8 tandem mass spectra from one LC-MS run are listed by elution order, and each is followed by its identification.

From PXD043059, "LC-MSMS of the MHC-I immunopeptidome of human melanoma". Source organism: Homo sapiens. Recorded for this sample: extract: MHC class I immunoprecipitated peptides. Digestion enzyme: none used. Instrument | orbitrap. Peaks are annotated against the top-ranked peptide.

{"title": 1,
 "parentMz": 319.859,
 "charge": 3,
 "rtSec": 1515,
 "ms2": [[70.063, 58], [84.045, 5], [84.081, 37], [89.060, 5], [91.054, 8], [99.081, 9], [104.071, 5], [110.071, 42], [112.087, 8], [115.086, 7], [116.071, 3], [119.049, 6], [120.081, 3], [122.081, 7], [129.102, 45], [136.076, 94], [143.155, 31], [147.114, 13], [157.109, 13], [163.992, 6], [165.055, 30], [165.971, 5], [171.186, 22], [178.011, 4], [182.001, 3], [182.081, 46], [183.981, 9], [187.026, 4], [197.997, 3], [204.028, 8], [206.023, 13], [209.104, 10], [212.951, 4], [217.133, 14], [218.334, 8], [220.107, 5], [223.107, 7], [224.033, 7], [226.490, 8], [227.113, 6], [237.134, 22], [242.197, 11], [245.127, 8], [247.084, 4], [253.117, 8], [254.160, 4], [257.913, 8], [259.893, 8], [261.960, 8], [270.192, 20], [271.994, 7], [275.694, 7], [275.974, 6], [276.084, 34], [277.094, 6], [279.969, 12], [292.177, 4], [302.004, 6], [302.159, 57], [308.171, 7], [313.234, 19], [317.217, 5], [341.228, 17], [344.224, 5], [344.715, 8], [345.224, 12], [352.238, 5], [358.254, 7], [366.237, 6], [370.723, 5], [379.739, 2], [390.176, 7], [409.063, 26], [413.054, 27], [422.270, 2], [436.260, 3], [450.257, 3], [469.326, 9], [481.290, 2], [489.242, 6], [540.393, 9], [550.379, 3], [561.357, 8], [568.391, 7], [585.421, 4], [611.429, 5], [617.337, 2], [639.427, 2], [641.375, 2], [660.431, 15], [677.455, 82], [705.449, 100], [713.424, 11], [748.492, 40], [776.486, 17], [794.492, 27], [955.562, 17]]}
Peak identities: y1 +Y at 182.081 | y2 +A at 253.117 | y3 +H at 390.176 | y4 +V at 489.242 | y4^2+ at 245.127 | y5 +K at 617.337 | b2 +RL at 270.192 | b3 +A at 341.228 | b4 +K at 469.326 | b5 +V at 568.391 | b6 +H at 705.449 | b7 +A at 776.486 | b5-18 at 550.379 | b5-18^2+ at 275.694 | b6-18^2+ at 344.224 | b6-17^2+ at 344.715 | b7-18^2+ at 379.739 | a2 at 242.197 | a3 at 313.234 | a5 at 540.393 | a6 at 677.455 | a7 at 748.492 | VHA internal at 308.171 | immonium K-17 at 84.081 | immonium H at 110.071 | immonium R-17 at 112.087 | immonium Y at 136.076
Best match: RLAKVHAY
P(correct): 99%
Next best: nothing close
Share of listed intensity explained: 45%
Bonds covered: 6 of 7
Precursor neutral mass: 956.555 Da
Stretches of unproven order: R1-L2

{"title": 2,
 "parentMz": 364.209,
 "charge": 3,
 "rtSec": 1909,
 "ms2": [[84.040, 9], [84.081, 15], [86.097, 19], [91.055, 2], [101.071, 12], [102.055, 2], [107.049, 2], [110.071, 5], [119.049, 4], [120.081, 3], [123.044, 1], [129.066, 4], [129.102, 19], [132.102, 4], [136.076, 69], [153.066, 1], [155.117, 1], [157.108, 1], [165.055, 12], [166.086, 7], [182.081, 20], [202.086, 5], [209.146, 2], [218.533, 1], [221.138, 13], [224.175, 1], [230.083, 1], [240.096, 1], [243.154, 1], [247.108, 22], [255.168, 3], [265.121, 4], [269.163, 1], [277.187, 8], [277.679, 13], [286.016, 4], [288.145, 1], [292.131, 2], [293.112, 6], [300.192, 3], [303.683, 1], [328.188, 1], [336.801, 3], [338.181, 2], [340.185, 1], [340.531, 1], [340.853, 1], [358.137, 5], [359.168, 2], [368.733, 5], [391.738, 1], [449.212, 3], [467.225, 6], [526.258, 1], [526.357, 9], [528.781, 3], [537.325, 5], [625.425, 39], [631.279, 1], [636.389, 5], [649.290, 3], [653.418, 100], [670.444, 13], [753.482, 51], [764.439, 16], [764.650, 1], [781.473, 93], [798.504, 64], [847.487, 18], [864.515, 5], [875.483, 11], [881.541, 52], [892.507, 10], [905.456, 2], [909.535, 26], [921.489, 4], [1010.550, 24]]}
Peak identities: y1 +Y at 182.081 | b3^2+ +RQR at 221.138 | b4^2+ +I at 277.679 | b5 +V at 653.418 | b6 +Q at 781.473 | b7 +Q at 909.535 | y2-18 at 292.131 | y2-17 at 293.112 | b4-17 at 537.325 | b4-17^2+ at 269.163 | b5-17 at 636.389 | b7-17 at 892.507 | a5 at 625.425 | a6 at 753.482 | a7 at 881.541 | immonium L/I at 86.097 | immonium Q at 101.071 | immonium Y at 136.076
Best match: RQRIVQQY
P(correct): 99%
Next best: nothing close
Share of listed intensity explained: 60%
Bonds covered: 5 of 7
Precursor neutral mass: 1089.605 Da
Stretches of unproven order: R1-R3

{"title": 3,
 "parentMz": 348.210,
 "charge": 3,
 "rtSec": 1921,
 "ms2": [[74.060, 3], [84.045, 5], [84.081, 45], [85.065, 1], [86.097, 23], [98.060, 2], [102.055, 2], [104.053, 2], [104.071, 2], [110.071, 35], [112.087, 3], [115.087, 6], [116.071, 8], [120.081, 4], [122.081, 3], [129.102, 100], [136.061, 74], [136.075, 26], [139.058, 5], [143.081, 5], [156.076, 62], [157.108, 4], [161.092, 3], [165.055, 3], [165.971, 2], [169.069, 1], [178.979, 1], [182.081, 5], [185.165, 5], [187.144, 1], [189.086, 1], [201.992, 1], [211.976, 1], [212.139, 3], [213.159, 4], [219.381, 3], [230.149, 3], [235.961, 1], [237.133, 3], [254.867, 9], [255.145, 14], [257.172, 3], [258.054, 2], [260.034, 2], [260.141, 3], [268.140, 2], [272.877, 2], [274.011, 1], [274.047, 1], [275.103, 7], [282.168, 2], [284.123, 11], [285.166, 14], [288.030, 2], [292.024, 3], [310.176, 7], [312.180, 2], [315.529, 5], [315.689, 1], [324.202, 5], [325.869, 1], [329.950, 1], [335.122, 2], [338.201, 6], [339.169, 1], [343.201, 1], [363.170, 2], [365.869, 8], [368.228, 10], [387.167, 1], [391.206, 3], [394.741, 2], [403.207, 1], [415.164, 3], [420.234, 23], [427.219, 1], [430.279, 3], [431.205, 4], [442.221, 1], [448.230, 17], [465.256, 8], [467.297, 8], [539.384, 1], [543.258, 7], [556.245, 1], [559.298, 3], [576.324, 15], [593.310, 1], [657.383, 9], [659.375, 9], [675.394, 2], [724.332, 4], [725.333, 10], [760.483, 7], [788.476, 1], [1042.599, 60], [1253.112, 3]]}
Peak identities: y1 +H at 156.076 | y2 +V at 255.145 | y3 +L at 368.228 | y4 +V at 467.297 | b2 +RQ at 285.166 | b3 +Y at 448.230 | b4 +K at 576.324 | b5 +V at 675.394 | b5^2+ at 338.201 | b6 +L at 788.476 | b6^2+ at 394.741 | y2-18 at 237.133 | b2-17 at 268.140 | b3-17 at 431.205 | b4-17 at 559.298 | b5-18 at 657.383 | a2 at 257.172 | a3 at 420.234 | a6 at 760.483 | immonium Q-17 at 84.045 | immonium K-17 at 84.081 | immonium L/I at 86.097 | immonium H at 110.071 | immonium R-17 at 112.087 | immonium Y at 136.075
Best match: RQYKVLVH
P(correct): 99%
Next best: nothing close
Share of listed intensity explained: 43%
Bonds covered: 6 of 7
Precursor neutral mass: 1041.608 Da
Stretches of unproven order: R1-Q2

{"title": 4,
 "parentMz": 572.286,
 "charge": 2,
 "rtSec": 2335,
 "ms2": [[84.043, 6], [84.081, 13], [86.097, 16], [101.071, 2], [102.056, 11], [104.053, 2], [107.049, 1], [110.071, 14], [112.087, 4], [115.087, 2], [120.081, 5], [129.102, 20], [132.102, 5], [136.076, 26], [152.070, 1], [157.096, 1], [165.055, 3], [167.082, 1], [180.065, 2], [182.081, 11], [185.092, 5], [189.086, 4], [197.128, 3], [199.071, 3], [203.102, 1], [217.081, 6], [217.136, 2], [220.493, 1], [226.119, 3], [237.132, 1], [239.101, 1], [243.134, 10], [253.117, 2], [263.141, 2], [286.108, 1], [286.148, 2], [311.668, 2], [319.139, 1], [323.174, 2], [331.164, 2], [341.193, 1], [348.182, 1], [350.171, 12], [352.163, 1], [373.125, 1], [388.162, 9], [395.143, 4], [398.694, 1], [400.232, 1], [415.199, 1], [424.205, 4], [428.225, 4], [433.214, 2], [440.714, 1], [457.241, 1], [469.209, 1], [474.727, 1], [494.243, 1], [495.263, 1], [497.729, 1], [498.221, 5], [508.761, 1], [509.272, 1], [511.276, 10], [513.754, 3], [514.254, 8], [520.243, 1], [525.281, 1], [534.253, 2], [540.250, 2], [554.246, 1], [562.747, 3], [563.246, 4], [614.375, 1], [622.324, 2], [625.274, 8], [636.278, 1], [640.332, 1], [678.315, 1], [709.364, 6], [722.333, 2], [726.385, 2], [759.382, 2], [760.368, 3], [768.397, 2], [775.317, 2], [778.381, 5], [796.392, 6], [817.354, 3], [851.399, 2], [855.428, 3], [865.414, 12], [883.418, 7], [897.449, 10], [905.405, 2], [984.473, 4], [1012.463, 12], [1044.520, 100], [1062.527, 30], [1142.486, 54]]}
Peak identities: y1 +I at 132.102 | y3 +SE at 348.182 | b2 +SP at 185.092 | b3 +R at 341.193 | b4 +S at 428.225 | b5 +P at 525.281 | b5^2+ at 263.141 | b6 +P at 622.324 | b6^2+ at 311.668 | b7 +S at 709.364 | b8 +S at 796.392 | b8^2+ at 398.694 | b9 +S at 883.418 | b10 +E at 1012.463 | y2-18 at 243.134 | b2-18 at 167.082 | b8-18 at 778.381 | b9-18 at 865.414 | b9-18^2+ at 433.214 | b10-18^2+ at 497.729 | b10-17^2+ at 498.221 | a2 at 157.096 | a4 at 400.232 | a8 at 768.397 | a9 at 855.428 | a10 at 984.473 | immonium E-18 at 84.043 | immonium L/I at 86.097 | immonium E at 102.056 | immonium R-17 at 112.087
Best match: SPRSPPSSSEI
P(correct): 99%
Next best: nothing close
Share of listed intensity explained: 24%
Bonds covered: 9 of 10
Precursor neutral mass: 1142.557 Da
Stretches of unproven order: S1-P2

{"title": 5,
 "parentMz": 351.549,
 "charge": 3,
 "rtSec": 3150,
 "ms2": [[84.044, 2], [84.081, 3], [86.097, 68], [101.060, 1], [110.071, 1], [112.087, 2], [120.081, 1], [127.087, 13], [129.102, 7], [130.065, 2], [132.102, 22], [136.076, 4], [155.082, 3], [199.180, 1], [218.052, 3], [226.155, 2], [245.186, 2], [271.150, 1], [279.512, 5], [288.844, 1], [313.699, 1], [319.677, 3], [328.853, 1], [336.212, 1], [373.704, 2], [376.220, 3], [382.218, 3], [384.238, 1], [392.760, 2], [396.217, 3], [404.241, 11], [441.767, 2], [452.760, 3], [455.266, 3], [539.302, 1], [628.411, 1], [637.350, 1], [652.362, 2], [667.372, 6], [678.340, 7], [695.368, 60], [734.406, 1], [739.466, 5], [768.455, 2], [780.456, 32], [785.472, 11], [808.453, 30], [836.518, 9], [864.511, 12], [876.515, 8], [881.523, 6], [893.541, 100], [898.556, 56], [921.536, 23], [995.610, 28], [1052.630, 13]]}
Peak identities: y1 +L at 132.102 | y2 +L at 245.186 | y5 +NRL at 628.411 | y6^2+ +R at 392.760 | y7 +N at 898.556 | y8 +P at 995.610 | b2 +GP at 155.082 | b6 at 695.368 | b7 +L at 808.453 | b8 +L at 921.536 | y7-17 at 881.523 | b6-17 at 678.340 | b7-17^2+ at 396.217 | b8-17^2+ at 452.760 | a2 at 127.087 | a6 at 667.372 | a7 at 780.456 | a8 at 893.541 | precursor at 1052.630 | NR internal at 271.150 | immonium L/I at 86.097 | immonium R-17 at 112.087
Best match: GPNRNRLLL
P(correct): 99%
Next best: nothing close
Share of listed intensity explained: 80%
Bonds covered: 7 of 8
Precursor neutral mass: 1051.625 Da
Stretches of unproven order: N5-R6

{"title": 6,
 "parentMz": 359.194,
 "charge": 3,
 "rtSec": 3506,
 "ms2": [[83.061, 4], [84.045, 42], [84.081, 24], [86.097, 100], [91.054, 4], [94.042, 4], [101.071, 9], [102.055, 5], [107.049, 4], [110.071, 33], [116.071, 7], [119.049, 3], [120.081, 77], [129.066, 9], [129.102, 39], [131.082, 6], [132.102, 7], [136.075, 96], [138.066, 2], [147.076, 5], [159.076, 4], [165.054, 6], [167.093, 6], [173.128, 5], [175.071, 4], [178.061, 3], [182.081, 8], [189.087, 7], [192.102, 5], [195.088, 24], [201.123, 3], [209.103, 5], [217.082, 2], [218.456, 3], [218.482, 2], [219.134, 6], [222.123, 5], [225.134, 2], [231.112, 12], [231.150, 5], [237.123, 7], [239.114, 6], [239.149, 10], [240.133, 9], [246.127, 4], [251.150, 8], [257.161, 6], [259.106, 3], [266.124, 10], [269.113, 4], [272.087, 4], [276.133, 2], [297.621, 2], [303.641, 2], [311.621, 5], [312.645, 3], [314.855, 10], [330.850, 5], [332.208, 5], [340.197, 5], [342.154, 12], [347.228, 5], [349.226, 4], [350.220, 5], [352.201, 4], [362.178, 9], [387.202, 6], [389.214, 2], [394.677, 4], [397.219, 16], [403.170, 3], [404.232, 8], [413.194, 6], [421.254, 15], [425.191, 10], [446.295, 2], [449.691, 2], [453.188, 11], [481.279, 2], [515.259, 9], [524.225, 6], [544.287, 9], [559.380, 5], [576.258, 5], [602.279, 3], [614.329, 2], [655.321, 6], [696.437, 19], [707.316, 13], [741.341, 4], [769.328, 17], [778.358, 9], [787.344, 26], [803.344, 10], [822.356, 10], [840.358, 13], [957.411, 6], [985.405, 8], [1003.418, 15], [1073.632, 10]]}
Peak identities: y1 +L at 132.102 | y3 +HA at 340.197 | y4 +G at 397.219 | y5 +F at 544.287 | b2 +KQ at 257.161 | b3 +F at 404.232 | y6-17 at 655.321 | b2-18 at 239.149 | b2-17 at 240.133 | b2-18^2+ at 120.081 | b3-17 at 387.202 | b4-17 at 515.259 | GHA internal at 266.124 | FGH internal at 342.154 | FGHA internal at 413.194 | immonium Q-17 at 84.045 | immonium K-17 at 84.081 | immonium L/I at 86.097 | immonium Q at 101.071 | immonium H at 110.071
Best match: KQFQFGHAL
P(correct): 99%
Next best: nothing close
Share of listed intensity explained: 39%
Bonds covered: 6 of 8
Precursor neutral mass: 1074.560 Da
Stretches of unproven order: K1-Q2, H7-A8
Probable co-eluting peptide: IYTHLVKSL, 3+, precursor 358.55. Ions: y2 at 219.134 | y3 at 347.228 | y4 at 446.295 | y5 at 559.380 | y6 at 696.437

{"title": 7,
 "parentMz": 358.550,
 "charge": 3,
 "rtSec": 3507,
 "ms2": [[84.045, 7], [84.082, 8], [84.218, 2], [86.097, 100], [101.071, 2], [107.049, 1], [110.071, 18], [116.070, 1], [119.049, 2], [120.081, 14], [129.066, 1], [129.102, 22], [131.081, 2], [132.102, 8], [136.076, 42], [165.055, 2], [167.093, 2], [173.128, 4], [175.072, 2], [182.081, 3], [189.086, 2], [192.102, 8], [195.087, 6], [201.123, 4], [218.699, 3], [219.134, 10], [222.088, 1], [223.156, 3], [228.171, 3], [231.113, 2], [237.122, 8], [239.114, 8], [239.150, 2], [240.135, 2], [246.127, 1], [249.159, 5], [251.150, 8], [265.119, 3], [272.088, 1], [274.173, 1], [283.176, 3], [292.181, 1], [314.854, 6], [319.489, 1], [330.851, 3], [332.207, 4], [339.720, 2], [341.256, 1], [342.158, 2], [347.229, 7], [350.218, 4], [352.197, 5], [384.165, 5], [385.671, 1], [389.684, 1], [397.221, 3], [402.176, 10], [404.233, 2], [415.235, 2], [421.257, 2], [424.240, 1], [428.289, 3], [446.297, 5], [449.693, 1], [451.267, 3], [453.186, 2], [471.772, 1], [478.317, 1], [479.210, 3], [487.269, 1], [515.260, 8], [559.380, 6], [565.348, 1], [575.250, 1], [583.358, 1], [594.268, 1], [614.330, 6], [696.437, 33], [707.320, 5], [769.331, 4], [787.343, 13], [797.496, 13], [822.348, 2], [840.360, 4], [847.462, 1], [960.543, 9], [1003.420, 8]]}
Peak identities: y1 +L at 132.102 | y2 +S at 219.134 | y3 +K at 347.229 | y4 +V at 446.297 | y5 +L at 559.380 | y6 +H at 696.437 | y8 +YT at 960.543 | b4 at 515.260 | b8^2+ at 471.772 | y2-18 at 201.123 | y4-18 at 428.289 | y6-18^2+ at 339.720 | a2 at 249.159 | a4 at 487.269 | HL-28 internal at 223.156 | VK internal at 228.171 | YT-28 internal at 237.122 | TH internal at 239.114 | HL internal at 251.150 | YT internal at 265.119 | LVK internal at 341.256 | HLV internal at 350.218 | THL internal at 352.197 | YTH-18 internal at 384.165 | YTH internal at 402.176 | THLV internal at 451.267 | HLVK internal at 478.317 | immonium K-17 at 84.082 | immonium L/I at 86.097 | immonium H at 110.071 | immonium Y at 136.076
Best match: IYTHLVKSL
P(correct): 99%
Next best: nothing close
Share of listed intensity explained: 63%
Bonds covered: 7 of 8
Precursor neutral mass: 1072.628 Da
Stretches of unproven order: Y2-T3

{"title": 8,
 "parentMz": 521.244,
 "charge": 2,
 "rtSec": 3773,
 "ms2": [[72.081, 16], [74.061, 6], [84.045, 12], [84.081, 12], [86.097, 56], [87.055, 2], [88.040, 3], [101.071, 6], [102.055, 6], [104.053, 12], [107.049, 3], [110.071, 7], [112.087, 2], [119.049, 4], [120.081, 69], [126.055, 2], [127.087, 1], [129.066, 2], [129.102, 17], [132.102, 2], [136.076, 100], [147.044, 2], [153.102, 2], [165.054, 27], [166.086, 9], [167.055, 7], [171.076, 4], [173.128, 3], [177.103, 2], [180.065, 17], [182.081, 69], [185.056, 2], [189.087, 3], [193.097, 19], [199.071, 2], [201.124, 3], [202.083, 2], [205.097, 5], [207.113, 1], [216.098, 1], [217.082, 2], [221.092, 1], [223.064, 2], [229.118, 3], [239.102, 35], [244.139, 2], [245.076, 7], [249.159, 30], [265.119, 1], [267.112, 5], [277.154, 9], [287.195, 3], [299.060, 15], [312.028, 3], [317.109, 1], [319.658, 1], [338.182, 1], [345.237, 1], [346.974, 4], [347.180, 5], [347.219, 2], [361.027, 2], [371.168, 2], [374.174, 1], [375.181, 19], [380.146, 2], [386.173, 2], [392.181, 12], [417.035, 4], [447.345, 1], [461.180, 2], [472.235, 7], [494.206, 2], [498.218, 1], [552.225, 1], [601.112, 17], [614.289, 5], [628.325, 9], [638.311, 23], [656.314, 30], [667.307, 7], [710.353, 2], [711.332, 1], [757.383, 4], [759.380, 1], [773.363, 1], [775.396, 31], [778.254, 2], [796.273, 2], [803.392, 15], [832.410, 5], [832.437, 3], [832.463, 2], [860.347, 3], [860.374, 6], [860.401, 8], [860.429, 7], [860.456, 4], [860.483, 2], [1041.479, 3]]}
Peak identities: y1 +Y at 182.081 | y2 +G at 239.102 | y3 +F at 386.173 | y6 +PPS at 667.307 | b2 +RS at 244.139 | b3 +M at 375.181 | b4 +P at 472.235 | b6 +PS at 656.314 | b7 +F at 803.392 | b8 +G at 860.401 | y2-18 at 221.092 | b6-18 at 638.311 | b6-18^2+ at 319.658 | a3 at 347.180 | a6 at 628.325 | a7 at 775.396 | a8 at 832.410 | precursor at 1041.479 | FG-28 internal at 177.103 | FG internal at 205.097 | immonium M at 104.053 | immonium R-17 at 112.087 | immonium F at 120.081 | immonium Y at 136.076
Best match: RSMPPSFGY
P(correct): 99%
Next best: nothing close
Share of listed intensity explained: 51%
Bonds covered: 6 of 8
Precursor neutral mass: 1040.473 Da
Stretches of unproven order: R1-S2, P5-S6